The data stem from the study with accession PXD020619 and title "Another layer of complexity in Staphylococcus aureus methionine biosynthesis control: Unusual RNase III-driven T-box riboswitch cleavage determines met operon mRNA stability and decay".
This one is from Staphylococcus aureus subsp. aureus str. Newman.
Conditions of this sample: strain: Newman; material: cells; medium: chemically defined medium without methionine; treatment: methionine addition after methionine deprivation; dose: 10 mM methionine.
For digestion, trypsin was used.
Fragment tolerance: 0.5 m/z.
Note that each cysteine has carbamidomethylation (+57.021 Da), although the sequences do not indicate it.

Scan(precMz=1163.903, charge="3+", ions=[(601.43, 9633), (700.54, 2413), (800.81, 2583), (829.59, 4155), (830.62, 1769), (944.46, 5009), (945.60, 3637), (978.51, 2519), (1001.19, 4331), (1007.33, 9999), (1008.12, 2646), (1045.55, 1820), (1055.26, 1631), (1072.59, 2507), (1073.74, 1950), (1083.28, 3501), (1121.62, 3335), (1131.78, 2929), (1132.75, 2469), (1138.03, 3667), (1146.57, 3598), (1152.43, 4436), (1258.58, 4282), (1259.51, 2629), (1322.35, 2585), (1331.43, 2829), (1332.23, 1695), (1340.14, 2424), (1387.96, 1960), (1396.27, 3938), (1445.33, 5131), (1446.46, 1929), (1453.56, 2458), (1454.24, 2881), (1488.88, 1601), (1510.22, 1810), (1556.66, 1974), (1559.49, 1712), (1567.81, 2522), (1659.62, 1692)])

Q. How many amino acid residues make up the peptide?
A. 30 residues long.

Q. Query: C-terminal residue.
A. Residue: arginine (R).

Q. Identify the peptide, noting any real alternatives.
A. ENIDLNIYRPLFGNGSSPDEWKDEVPSIER [99%]

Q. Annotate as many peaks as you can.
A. 601.43 y5; 700.54 y6; 829.59 y7; 944.46 y8; 945.60 y8 M+1; 1007.33 y26+++; 1045.55 y27+++; 1072.59 y9; 1073.74 y9 M+1; 1083.28 y28+++; 1131.78 y20++ or b9; 1258.58 y10; 1259.51 y10 M+1; 1322.35 b23-H2O++; 1331.43 b23++; 1340.14 y23++; 1445.33 b25++; 1453.56 y25++; 1488.88 b12; 1510.22 y26++

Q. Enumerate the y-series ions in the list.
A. y5, y6, y7, y8, y9, y10, y23, y25, y26, y27 and y28.